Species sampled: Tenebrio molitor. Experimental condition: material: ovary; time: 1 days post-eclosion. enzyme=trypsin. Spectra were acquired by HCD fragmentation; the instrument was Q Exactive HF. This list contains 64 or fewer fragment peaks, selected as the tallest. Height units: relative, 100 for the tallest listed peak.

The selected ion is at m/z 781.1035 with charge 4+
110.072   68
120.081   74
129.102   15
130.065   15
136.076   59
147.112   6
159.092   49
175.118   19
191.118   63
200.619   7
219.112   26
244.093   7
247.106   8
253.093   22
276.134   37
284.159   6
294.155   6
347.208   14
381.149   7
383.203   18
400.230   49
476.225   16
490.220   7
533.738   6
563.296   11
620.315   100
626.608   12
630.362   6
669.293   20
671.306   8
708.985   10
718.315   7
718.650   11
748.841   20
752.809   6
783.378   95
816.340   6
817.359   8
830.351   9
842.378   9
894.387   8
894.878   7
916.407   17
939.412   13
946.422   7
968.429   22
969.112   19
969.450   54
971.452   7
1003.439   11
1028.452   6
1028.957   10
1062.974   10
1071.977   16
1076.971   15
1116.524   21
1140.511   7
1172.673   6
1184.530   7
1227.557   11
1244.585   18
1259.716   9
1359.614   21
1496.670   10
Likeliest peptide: AFGVHDQSHSFQFHHDQFWYGYPQR
Confidence: very high
Alternative assignments: none found
Calculated mass: 3120.3804 Da
Explained intensity: 85%
Bonds covered: 18 of 24
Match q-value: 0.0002
Annotated peaks: y5 = 620.32 | y6 = 783.38 | immonium F = 120.08 | immonium H = 110.07 | a2 = 191.12 | immonium Y = 136.08 | y7 = 969.45 | immonium W = 159.09 | y3 = 400.23 | b3 = 276.13 | b2 = 219.11 | y23+++ = 968.43 | internal-HD = 253.09 | y8 = 1116.52 | y10 = 1359.61 | b17+++ = 669.29 | y11++ = 748.84 | y1 = 175.12 | y3-NH3 = 383.20 | y9 = 1244.59 | y21+++ = 916.41 | y16++ = 1071.98 | b18++ = 1076.97 | b16++ = 939.41 | b16+++ = 626.61 | y4 = 563.30 | b18+++ M+1 = 718.65 | b17++ = 1003.44 | y9-NH3 = 1227.56 | y16-H2O++ = 1062.97 | y11 = 1496.67 | b8 = 842.38 | y12++ = 817.36 | b12++ = 671.31 | y17++ = 1140.51 | internal-HDQ = 381.15 | b18+++ = 718.32 | y3++ = 200.62 | internal-DQ = 244.09 | b9++ = 490.22 | y14-NH3++ = 946.42 | internal-GVH = 294.16 | b10++ = 533.74